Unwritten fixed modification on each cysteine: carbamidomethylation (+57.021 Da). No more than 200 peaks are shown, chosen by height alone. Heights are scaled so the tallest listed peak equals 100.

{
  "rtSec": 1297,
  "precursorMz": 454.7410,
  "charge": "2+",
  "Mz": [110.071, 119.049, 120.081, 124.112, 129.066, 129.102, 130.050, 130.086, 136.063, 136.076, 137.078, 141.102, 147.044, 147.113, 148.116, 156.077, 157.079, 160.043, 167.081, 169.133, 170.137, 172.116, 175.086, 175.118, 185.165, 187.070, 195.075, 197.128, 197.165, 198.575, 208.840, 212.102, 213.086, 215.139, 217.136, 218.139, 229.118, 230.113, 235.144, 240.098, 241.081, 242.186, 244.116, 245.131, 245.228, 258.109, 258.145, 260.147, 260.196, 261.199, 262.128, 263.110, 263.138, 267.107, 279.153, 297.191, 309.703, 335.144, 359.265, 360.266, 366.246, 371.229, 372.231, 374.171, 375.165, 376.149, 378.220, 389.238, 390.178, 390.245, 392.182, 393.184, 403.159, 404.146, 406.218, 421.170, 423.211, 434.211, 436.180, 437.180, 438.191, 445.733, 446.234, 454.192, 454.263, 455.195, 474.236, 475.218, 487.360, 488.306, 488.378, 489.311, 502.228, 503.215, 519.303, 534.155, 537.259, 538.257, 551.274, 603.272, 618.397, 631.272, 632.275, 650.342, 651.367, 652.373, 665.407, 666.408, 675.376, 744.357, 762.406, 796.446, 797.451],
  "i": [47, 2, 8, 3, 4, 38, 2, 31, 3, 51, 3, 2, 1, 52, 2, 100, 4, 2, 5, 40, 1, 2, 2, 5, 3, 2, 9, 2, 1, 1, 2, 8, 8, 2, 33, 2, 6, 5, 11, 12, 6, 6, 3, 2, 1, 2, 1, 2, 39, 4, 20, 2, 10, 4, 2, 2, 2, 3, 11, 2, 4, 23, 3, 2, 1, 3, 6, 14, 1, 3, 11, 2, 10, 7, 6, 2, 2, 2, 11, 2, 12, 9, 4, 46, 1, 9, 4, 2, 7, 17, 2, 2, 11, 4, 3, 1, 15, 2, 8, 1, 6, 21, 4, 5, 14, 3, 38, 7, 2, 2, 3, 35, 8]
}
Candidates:
1. QEYVELK: high
PTMs: none | Formula: C41H65N9O14 | Error: +2.6 ppm | Explained intensity: 40% | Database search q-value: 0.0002
Fragment ions: 147.113 [y_1] | 260.196 [y_2] | 389.238 [y_3] | 488.306 [y_4] | 651.367 [y_5] | 258.109 [b_2] | 421.170 [b_3] | 129.102 [y_1-H2O] | 130.086 [y_1-NH3] | 242.186 [y_2-H2O] | 371.229 [y_3-H2O] | 762.406 [y_6-H2O] | 240.098 [b_2-H2O] | 241.081 [b_2-NH3] | 403.159 [b_3-H2O] | 404.146 [b_3-NH3] | 502.228 [b_4-H2O] | 503.215 [b_4-NH3] | 631.272 [b_5-H2O] | 744.357 [b_6-H2O] | 230.113 [a_2] | 445.733 [p-H2O²⁺] | 374.171 [EYV-H2O internal] | 392.182 [EYV internal] | 136.076 [Y immonium] | 137.078 [Y immonium M+1] | 148.116 [y_1 M+1] | 261.199 [y_2 M+1] | 372.231 [y_3-H2O M+1] | 390.245 [y_3 M+1] | 393.184 [EYV internal M+1] | 446.234 [p-H2O²⁺ M+1] | 489.311 [y_4 M+1] | 632.275 [b_5-H2O M+1] | 652.373 [y_5 M+1]

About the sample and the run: Proteolysis was carried out with trypsin. Fragmentation was carried out by HCD, with Q Exactive as the instrument.